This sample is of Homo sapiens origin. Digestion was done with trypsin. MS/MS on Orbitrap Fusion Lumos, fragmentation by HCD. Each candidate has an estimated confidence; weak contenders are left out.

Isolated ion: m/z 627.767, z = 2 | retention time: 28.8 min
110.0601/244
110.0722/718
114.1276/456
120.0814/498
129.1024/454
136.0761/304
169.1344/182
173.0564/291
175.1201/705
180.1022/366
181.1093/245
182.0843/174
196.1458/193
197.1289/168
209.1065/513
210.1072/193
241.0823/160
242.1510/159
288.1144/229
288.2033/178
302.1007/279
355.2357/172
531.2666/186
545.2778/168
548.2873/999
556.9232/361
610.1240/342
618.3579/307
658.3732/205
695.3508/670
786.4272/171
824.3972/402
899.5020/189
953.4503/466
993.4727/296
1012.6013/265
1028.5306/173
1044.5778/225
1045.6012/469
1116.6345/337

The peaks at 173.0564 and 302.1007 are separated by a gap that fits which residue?
Gap: 129.0443 | Match: glutamate (E) | Residue mass: 129.0426

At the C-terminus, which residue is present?
Arginine, R.

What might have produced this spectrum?
DGEEEFPFER
Reliability: 0.99

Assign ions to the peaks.
548.2873  y4
175.1201  y1
695.3508  y5
120.0814  immonium F
953.4503  y7
824.3972  y6
173.0564  b2
302.1007  b3
531.2666  y4-NH3